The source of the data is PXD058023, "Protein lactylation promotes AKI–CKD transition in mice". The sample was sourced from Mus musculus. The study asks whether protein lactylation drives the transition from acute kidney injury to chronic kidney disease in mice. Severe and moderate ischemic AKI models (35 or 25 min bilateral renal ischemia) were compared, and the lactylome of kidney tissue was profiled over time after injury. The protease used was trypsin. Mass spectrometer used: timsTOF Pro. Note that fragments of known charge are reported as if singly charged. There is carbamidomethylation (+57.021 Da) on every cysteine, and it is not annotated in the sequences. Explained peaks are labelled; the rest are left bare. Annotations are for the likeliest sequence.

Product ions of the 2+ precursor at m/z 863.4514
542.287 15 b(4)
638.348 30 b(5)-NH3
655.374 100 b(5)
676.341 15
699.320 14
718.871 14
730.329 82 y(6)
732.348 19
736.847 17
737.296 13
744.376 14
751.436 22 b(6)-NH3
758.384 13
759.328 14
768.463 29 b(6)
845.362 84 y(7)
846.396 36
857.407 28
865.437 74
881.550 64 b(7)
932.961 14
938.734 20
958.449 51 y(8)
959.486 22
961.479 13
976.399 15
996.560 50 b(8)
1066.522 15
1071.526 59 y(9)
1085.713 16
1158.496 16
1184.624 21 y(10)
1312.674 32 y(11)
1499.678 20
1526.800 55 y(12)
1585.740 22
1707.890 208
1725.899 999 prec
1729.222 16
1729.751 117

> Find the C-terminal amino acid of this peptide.
Arginine, i.e. R.

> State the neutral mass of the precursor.
Mass (neutral) 1724.888 Da, computed as (m/z − 1.00728) × 2.

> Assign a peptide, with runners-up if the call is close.
1. QAK[hydroxyisobutyryl]QLLIDPEDDVR (90%)

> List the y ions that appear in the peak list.
y6, y7, y8, y9, y10, y11 and y12.